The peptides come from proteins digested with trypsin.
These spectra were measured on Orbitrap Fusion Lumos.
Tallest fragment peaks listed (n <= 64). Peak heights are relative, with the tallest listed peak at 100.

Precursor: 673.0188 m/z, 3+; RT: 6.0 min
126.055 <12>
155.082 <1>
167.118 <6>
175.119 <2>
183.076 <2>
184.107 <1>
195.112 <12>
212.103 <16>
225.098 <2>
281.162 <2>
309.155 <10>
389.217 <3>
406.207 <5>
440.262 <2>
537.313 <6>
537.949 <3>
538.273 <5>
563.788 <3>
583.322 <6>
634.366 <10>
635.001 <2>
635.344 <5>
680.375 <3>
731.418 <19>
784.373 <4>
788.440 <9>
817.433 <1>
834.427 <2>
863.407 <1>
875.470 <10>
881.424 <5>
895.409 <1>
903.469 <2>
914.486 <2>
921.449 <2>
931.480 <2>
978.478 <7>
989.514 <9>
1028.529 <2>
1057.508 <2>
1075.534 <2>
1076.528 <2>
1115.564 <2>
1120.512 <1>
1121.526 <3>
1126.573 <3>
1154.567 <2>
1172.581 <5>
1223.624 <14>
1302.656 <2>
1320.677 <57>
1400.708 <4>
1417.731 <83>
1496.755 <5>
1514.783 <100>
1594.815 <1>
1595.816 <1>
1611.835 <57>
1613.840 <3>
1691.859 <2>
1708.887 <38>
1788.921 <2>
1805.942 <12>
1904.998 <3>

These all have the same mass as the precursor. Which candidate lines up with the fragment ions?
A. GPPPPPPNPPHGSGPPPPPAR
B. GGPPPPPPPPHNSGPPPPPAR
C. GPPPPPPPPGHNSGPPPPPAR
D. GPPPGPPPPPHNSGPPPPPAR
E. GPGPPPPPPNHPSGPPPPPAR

Best fit: B
Matched b and y fragment ions: 8 for A, 22 for B, 12 for C, 18 for D and 19 for E.

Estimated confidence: high, 99%
Fragment matches: 1514.783 (y15) | 1417.731 (y14) | 1611.835 (y16) | 1320.677 (y13) | 1708.887 (y17) | 731.418 (y7) | 212.103 (b3) | 1223.624 (y12) | 195.112 (int(PP)) | 1805.942 (y18) | 875.470 (y9) | 634.366 (y6) | 309.155 (b4) | 788.440 (y8) | 989.514 (y10) | 537.313 (y5) | 167.118 (int(PP-CO)) | 583.322 (int(PPPPPP)) | 406.207 (b5) | 1400.708 (y14-NH3) | 563.788 (y11 2+) | 389.217 (int(PPPP)) | 1126.573 (y11) | 1028.529 (b11) | 635.001 (y19 3+) | 1788.921 (y18-NH3) | 175.119 (y1) | 1691.859 (y17-NH3) | 903.469 (y18 2+) | 1302.656 (y13-H2O) | 440.262 (y4) | 281.162 (a4) | 184.107 (a3) | 1595.816 (y16-NH3 13C) | 1594.815 (y16-NH3) | 155.082 (int(GP))